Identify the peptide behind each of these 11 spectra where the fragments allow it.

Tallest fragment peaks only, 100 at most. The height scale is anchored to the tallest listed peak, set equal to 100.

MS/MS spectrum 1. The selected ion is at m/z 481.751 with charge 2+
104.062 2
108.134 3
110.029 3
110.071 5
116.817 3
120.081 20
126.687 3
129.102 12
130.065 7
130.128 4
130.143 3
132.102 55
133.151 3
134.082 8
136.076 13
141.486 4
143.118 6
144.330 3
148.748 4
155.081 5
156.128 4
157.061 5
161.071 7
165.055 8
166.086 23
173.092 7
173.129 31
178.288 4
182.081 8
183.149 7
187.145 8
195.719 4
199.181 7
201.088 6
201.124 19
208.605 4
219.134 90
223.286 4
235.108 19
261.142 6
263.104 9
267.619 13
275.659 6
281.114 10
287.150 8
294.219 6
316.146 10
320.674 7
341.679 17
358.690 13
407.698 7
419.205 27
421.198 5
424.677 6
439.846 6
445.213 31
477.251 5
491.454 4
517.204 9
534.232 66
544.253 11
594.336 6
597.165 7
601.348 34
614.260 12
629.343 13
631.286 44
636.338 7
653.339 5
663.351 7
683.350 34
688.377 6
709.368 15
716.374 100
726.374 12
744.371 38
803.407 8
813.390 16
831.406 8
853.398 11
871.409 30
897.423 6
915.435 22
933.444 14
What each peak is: 120.08: Imm-F, 132.10: y1, 201.12: y2-H2O, 219.13: y2, 235.11: a2, 263.10: b2, 267.62: b4²⁺, 316.15: b5²⁺, 419.21: b3, 517.20: b4-NH3, 534.23: b4, 614.26: b5-NH3, 631.29: b5, 716.37: a6, 744.37: b6, 803.41: a7, 813.39: b7-H2O, 831.41: b7
Proposed sequence: DFRDPISL - fairly confident, 95%
PTMs: none
Calculated monoisotopic mass: 961.4869 Da
Organism: Caenorhabditis elegans
Precursor neutral mass: 961.487 Da

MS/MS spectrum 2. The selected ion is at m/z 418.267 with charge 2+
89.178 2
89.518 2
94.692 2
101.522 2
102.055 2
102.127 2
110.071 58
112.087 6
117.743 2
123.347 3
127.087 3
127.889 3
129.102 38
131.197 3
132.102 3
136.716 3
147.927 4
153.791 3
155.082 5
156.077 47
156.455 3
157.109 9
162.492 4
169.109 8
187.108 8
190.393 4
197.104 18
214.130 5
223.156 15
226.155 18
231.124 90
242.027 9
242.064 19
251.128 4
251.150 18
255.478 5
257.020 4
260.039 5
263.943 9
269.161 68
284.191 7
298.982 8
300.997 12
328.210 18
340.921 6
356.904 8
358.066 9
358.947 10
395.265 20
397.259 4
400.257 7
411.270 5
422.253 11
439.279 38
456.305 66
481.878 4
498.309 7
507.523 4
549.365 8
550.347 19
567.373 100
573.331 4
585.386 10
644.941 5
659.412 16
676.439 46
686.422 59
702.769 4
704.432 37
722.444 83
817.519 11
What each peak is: 110.07: Imm-H, 112.09: Imm-R-NH3, 132.10: y1, 197.10: b2-NH3, 214.13: b2, 251.15: y2-H2O, 269.16: y2, 284.19: b5²⁺, 397.26: y3, 411.27: GPKK internal, 422.25: b4-NH3, 439.28: b4, 549.37: b5-H2O, 550.35: b5-NH3, 567.37: b5, 676.44: a6, 686.42: b6-H2O, 704.43: b6
Proposed sequence: RGPKKHL - leaning, 75%
Precursor neutral mass: 834.519 Da

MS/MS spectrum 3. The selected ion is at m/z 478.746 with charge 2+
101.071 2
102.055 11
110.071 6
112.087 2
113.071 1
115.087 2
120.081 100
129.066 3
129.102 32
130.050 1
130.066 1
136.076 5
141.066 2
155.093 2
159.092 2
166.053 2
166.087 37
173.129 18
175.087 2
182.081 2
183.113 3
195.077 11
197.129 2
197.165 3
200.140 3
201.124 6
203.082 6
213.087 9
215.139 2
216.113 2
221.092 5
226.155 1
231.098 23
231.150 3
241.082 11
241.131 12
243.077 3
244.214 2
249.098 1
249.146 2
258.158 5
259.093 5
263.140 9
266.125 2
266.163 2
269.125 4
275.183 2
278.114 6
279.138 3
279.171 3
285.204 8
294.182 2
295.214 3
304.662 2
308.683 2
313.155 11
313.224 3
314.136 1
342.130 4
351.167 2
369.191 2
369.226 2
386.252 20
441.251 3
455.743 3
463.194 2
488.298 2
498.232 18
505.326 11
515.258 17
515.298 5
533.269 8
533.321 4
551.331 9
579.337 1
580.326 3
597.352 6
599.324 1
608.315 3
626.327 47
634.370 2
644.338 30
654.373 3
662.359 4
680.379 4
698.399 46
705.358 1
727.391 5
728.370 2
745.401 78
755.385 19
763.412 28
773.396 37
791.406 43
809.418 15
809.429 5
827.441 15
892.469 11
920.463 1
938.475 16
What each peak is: 102.06: a1, 112.09: Imm-R-NH3, 120.08: Imm-F, 166.09: y1, 231.10: a2, 241.08: b2-H2O, 258.16: TR internal, 259.09: b2, 285.20: RK internal, 313.16: y2, 342.13: b3-H2O, 386.25: TRK internal, 441.25: y3, 498.23: b4-H2O, 515.30: ETRK internal, 533.32: TRKF internal, 579.34: y4-H2O, 580.33: y4-NH3, 597.35: y4, 626.33: b5-H2O, 644.34: b5, 698.40: y5, 763.41: a6, 773.40: b6-H2O, 791.41: b6, 809.43: y6-H2O, 827.44: y6
Proposed sequence: EETRKFF - confident, 98%
PTMs: none
Calculated monoisotopic mass: 955.4763 Da
Organism: Caenorhabditis elegans
Precursor neutral mass: 955.477 Da

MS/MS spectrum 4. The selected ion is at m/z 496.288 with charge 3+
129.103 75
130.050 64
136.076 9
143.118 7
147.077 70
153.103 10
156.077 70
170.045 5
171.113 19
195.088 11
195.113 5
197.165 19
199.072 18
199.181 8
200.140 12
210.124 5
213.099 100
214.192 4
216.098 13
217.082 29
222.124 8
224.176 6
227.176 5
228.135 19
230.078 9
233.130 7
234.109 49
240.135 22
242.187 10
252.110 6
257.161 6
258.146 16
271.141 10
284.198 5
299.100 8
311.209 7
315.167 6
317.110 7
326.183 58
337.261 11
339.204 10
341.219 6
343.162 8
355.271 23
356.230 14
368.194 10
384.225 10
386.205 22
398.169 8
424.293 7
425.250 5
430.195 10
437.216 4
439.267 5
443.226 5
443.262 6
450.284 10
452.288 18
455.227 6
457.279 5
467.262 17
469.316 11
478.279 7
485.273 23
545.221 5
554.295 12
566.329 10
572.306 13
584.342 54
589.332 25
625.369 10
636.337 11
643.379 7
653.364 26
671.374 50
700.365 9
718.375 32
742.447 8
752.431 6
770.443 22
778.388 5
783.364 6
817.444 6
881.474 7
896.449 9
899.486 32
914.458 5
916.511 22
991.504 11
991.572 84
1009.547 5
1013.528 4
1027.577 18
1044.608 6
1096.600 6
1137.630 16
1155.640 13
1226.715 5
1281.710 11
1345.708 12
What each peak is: -
Proposed sequence: no confident match
Precursor neutral mass: 1485.842 Da

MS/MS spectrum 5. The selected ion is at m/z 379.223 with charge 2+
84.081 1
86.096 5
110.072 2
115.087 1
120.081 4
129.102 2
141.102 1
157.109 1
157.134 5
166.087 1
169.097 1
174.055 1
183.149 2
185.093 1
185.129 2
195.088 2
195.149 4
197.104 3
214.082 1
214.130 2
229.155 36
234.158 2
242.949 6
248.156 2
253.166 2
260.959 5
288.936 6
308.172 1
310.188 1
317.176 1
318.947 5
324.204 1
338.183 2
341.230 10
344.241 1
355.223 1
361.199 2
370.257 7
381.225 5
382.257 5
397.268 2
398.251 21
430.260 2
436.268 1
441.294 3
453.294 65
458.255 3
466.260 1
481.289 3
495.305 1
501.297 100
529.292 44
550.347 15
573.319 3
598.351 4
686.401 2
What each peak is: 86.10: Imm-L/I, 157.13: a2, 185.13: b2, 229.16: y2, 324.20: b3-NH3, 341.23: b3, 370.26: a4, 381.23: b4-NH3, 398.25: b4, 458.26: LRGM internal, 501.30: a5, 529.29: b5, 573.32: y5, 686.40: y6
Proposed sequence: ALRGMPL - leaning, 80%
Precursor neutral mass: 756.431 Da

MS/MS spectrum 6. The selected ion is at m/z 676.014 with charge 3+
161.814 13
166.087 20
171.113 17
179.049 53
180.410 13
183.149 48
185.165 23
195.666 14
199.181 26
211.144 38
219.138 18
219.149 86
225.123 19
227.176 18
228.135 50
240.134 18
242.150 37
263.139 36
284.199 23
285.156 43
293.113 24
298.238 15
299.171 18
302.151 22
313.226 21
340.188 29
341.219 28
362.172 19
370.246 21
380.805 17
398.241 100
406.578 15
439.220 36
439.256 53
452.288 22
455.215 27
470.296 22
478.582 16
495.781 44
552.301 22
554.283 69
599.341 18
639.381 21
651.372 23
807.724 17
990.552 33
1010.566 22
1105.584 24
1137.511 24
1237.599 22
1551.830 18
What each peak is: -
Proposed sequence: unknown
Precursor neutral mass: 2025.020 Da

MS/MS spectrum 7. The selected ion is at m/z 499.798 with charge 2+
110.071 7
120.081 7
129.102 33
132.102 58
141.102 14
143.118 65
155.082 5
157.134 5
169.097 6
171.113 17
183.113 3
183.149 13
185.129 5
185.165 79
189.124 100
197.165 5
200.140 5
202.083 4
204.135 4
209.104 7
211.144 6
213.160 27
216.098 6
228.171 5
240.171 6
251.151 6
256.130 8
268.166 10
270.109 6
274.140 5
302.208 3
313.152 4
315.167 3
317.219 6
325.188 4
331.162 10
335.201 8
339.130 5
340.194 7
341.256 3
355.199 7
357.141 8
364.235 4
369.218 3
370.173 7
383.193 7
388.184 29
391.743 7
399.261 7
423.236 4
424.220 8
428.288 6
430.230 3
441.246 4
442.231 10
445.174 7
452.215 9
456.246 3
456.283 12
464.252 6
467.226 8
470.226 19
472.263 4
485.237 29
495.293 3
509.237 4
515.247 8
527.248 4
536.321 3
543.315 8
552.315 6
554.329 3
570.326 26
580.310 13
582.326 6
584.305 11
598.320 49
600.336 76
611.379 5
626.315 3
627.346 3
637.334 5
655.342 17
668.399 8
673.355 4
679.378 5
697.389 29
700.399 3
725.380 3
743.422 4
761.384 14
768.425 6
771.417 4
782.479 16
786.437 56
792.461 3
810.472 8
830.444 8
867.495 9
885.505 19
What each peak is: 132.10: y1, 143.12: a2, 171.11: b2, 189.12: y2, 240.17: a3, 268.17: b3, 302.21: y3, 313.15: DSK-H2O internal, 331.16: DSK internal, 340.19: b7-H2O²⁺, 355.20: a4, 383.19: b4, 430.23: DSKV internal, 442.23: a5, 452.22: b5-H2O, 470.23: b5, 570.33: a6, 580.31: b6-H2O, 598.32: b6, 679.38: b7-H2O, 697.39: b7, 782.48: a8, 792.46: b8-H2O, 810.47: b8, 867.50: b9
Proposed sequence: GIPDSKVIGL - confident, 98%
PTMs: none
Calculated monoisotopic mass: 997.5808 Da
Organism: Caenorhabditis elegans
Precursor neutral mass: 997.581 Da
Probably mixed in: IVKSDGPIGL, charge 2, m/z 499.80; its peaks: 213.16: b2, 341.26: b3, 399.26: y4, 428.29: b4, 456.28: y5, 543.32: b5, 600.34: b6, 786.44: y8, 885.51: y9

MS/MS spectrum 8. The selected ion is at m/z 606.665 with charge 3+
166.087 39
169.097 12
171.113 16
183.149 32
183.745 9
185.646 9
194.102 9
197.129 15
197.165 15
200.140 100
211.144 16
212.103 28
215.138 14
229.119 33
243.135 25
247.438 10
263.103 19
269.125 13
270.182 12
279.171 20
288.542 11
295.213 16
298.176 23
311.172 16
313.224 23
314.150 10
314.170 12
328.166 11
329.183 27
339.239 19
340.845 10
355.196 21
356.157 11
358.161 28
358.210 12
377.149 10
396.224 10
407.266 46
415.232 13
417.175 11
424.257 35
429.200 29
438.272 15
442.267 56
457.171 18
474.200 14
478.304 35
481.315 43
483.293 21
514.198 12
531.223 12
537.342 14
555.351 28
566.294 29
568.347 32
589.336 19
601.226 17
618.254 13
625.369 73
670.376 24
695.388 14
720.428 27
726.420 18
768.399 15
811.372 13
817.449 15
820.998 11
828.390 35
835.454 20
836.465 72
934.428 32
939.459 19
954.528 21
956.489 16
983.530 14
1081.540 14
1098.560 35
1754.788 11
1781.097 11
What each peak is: 166.09: y1, 269.13: GPN internal, 279.17: y2, 298.18: PIS internal, 311.17: EAK-H2O internal, 313.22: AKL internal, 314.17: IEA internal, 329.18: EAK internal, 339.24: KPI internal, 355.20: PISG internal, 356.16: SGPN internal, 358.16: DIE internal, 377.15: NFD internal, 407.27: y3, 429.20: DIEA internal, 442.27: IEAK internal, 474.20: PNFD internal, 478.30: y4, 481.32: b5, 566.29: PISGPN internal, 568.35: b6, 589.34: y5-H2O, 625.37: b7, 720.43: y6, 817.45: y7-H2O, 835.45: y7, 836.47: b9, 983.53: b10, 1081.54: b11-NH3, 1098.56: b11
Proposed sequence: AAKPISGPNFDIEAKLF - confident, 99%
PTMs: none
Calculated monoisotopic mass: 1816.9723 Da
Organism: Caenorhabditis elegans
Precursor neutral mass: 1816.973 Da

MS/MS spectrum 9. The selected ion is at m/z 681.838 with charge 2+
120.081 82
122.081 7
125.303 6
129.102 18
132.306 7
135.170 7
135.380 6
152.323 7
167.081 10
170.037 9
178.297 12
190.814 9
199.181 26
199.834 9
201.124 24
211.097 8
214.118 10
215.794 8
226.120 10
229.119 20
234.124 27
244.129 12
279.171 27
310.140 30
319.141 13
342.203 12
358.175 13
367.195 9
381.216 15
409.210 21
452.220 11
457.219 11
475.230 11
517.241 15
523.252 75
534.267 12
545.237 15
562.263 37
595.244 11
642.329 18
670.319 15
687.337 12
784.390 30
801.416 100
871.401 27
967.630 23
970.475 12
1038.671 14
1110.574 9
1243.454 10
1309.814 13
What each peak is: 120.08: Imm-F, 226.12: b2-H2O, 244.13: b2, 279.17: y2, 310.14: PPD internal, 319.14: NGF internal, 358.18: b3, 409.21: PPDV internal, 523.25: PPDVN internal, 534.27: a5, 545.24: b5-NH3, 562.26: b5, 670.32: PPDVNF internal, 687.34: y6-NH3, 784.39: y7-NH3, 801.42: y7, 871.40: b8, 970.48: b9
Proposed sequence: DKNGFPPDVNFL - confident, 98%
PTMs: none
Calculated monoisotopic mass: 1361.6616 Da
Precursor neutral mass: 1361.661 Da

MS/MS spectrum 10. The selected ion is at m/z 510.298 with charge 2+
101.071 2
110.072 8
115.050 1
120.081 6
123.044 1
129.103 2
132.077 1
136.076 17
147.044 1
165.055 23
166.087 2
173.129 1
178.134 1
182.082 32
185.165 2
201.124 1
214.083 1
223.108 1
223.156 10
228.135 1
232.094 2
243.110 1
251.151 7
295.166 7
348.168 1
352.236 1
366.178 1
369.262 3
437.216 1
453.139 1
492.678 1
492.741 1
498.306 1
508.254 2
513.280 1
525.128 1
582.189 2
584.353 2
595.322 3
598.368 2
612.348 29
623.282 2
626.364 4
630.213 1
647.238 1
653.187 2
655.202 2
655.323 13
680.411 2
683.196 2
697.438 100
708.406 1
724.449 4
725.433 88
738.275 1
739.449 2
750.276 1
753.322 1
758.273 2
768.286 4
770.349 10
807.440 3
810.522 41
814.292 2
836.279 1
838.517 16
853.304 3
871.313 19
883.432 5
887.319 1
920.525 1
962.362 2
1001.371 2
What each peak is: 136.08: Imm-Y, 182.08: y1, 185.17: a2, 228.14: GGI internal, 295.17: y2, 352.24: b3-NH3, 369.26: b3, 498.31: b4, 584.35: a6, 595.32: b6-NH3, 612.35: b6, 697.44: a7, 708.41: b7-NH3, 725.43: b7, 807.44: y7, 810.52: a8, 838.52: b8, 920.53: y8
Proposed sequence: VLREGGIIY - confident, 99%
PTMs: none
Calculated monoisotopic mass: 1018.5811 Da
Organism: Caenorhabditis elegans
Precursor neutral mass: 1018.581 Da

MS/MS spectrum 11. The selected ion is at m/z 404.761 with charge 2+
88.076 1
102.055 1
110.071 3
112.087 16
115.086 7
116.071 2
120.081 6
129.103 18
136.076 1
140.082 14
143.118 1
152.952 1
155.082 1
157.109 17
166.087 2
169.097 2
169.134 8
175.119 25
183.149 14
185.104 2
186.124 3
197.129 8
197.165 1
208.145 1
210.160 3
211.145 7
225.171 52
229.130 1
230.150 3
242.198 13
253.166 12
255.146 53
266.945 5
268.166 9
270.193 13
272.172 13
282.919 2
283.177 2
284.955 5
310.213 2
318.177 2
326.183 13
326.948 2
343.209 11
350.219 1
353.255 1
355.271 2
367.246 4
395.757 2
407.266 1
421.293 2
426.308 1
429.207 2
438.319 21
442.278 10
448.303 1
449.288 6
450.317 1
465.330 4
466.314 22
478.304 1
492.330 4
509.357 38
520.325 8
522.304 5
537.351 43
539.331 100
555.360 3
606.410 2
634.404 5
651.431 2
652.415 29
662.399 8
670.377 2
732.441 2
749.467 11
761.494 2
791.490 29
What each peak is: 112.09: Imm-R-NH3, 157.11: y1-H2O, 169.10: AP internal, 169.13: PV-CO internal, 175.12: y1, 183.15: LP-CO internal, 197.13: PV internal, 211.15: LP internal, 242.20: a2, 253.17: b2-NH3, 255.15: y2-NH3, 268.17: PVA internal, 270.19: b2, 272.17: y2, 310.21: LPV internal, 326.18: y3-NH3, 343.21: y3, 350.22: b3-NH3, 367.25: b3, 395.76: prec-H2O²⁺, 438.32: a4, 442.28: y4, 448.30: b4-H2O, 449.29: b4-NH3, 466.31: b4, 509.36: a5, 520.33: b5-NH3, 522.30: y5-NH3, 537.35: b5, 539.33: y5, 606.41: a6, 634.40: b6, 652.42: y6
Proposed sequence: RLPVAPR - fairly confident, 90%
PTMs: none
Calculated monoisotopic mass: 807.5079 Da
Precursor neutral mass: 807.507 Da

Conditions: Organism(s): Caenorhabditis elegans. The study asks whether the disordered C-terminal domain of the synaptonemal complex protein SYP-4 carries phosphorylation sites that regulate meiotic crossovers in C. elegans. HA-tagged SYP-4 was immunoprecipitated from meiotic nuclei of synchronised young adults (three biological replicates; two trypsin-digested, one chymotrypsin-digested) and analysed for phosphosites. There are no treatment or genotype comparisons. Sample details: strain: syp-4::ha(ie29); gfp::cosa-1(meIs8); genotype: HA-tagged SYP-4, GFP-tagged COSA-1; material: meiotic nuclei from germline; time: young adult (48 hours after L1); medium: peptone-enriched nematode growth medium with E. coli OP50; treatment: bait: anti-HA antibody (SYP-4::HA); extract: anti-HA immunoprecipitation, in-gel digestion. Proteins were digested with chymotrypsin.